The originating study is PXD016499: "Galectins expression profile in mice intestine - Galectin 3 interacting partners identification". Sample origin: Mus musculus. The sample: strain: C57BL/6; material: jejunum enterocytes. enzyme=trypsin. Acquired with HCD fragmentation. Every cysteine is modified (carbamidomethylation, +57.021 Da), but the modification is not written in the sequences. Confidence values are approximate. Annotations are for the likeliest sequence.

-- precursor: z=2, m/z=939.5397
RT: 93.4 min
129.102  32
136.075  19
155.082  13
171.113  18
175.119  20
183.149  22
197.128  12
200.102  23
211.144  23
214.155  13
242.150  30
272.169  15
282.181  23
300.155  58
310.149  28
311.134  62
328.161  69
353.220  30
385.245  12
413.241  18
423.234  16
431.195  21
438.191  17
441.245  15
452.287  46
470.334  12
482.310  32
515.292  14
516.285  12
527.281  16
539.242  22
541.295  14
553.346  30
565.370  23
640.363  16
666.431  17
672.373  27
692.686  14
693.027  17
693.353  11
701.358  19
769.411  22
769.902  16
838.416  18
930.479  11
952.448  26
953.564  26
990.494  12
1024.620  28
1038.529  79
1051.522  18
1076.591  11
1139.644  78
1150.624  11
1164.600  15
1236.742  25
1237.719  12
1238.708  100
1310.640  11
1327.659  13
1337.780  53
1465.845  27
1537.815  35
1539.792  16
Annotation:
y12	1238.708
y11	1139.644
b3	300.155
y13	1337.780
y4	482.310
y5	553.346
y10	1024.620
y14	1465.845
y9	953.564
int. LAP	282.181
y1	175.119
b4	413.241
b2	171.113
y6	666.431
b6	640.363
y2	272.169
b5	541.295
a4	385.245
Ranked matches:
1) LGEIQVVDASSLLAPLPR (firm, 99%)
Calculated monoisotopic mass: 1877.0622 Da; Precursor mass error: +1.4 ppm; Share of listed intensity explained: 36%; Observed mass: 1877.065 Da